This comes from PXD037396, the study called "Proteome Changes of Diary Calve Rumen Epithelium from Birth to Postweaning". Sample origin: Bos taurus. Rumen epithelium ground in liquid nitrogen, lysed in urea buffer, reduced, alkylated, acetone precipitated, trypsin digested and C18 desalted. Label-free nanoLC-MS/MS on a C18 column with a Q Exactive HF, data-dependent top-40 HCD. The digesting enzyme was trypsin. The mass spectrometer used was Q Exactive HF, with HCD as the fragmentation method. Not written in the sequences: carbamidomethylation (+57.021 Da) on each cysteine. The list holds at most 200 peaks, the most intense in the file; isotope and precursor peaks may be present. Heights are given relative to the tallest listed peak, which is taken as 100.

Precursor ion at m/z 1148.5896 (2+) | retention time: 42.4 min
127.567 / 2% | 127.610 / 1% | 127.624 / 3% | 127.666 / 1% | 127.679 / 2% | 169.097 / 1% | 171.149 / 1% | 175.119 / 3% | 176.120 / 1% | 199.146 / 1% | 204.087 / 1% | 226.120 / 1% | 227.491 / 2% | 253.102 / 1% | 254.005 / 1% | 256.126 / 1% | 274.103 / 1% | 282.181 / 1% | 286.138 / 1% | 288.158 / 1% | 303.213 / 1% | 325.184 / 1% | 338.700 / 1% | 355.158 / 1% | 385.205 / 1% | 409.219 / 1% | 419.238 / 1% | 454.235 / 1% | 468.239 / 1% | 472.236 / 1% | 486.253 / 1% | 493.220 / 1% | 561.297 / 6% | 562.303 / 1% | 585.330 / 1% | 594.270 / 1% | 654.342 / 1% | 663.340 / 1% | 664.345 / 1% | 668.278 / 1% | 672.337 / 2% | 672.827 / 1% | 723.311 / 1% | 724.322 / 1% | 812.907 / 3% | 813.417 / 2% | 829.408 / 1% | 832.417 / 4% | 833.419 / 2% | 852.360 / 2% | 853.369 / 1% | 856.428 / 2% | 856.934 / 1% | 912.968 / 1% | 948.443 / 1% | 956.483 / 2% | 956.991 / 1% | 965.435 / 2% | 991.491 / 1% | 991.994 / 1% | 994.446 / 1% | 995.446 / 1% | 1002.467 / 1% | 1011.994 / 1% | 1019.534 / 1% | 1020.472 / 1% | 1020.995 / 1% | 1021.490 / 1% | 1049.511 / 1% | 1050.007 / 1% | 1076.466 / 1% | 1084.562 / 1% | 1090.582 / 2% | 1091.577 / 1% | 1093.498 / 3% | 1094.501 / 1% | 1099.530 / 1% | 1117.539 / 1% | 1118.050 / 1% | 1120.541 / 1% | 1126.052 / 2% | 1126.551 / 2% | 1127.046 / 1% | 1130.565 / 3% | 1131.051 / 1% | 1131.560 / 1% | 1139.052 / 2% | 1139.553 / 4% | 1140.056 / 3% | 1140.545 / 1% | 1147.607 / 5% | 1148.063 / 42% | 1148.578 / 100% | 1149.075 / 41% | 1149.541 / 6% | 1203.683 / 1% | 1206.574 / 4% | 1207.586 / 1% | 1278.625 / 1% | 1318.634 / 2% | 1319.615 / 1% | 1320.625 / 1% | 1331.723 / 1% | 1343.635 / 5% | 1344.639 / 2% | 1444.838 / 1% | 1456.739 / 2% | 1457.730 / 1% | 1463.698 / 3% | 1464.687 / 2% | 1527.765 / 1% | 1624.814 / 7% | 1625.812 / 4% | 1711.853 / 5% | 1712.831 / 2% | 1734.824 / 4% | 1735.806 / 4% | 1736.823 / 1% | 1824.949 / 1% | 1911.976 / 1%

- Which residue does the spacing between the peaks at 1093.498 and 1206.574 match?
  Peak-to-peak difference 113.076; matches leucine or isoleucine (L/I), residue mass 113.084.

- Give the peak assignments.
  175.119 is y1 +R, 493.220 is y4 +TGC, 594.270 is y5 +T, 723.311 is y6 +E, 852.360 is y7 +E, 965.435 is y8 +L, 1093.498 is y9 +Q, 1206.574 is y10 +L, 1343.635 is y11 +H, 672.337 is y11++, 1456.739 is y12 +L, 1527.765 is y13 +A, 1624.814 is y14 +P, 812.907 is y14++, 1711.853 is y15 +S, 856.428 is y15++, 1824.949 is y16 +I, 912.968 is y16++, 1911.976 is y17 +S, 956.483 is y17++, 1020.995 is y18++ +E, 1049.511 is y19++ +G, 199.146 is b2 +VV, 385.205 is b4 +GE, 472.236 is b5 +S, 585.330 is b6 +I, 1090.582 is b11, 1203.683 is b12 +L, 1331.723 is b13 +Q, 1444.838 is b14 +L, 1076.466 is y9-NH3, 1011.994 is y18-H2O++, 454.235 is b5-H2O, 654.342 is b7-H2O, 171.149 is a2, 169.097 is internal PA, 274.103 is internal GES, 282.181 is internal PAL, 286.138 is internal VGE, 288.158 is internal SIS, 419.238 is internal PALH, 176.120 is y1 M+1, 853.369 is y7 M+1, 856.934 is y15++ M+1, 956.991 is y17++ M+1, 1021.490 is y18++ M+1, 1050.007 is y19++ M+1, 1091.577 is b11 M+1, 1094.501 is y9 M+1, 1207.586 is y10 M+1, 1344.639 is y11 M+1, 1457.730 is y12 M+1, 1625.812 is y14 M+1

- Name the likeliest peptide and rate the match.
  1) VVGESISPALHLQLEETTGCR (very strong)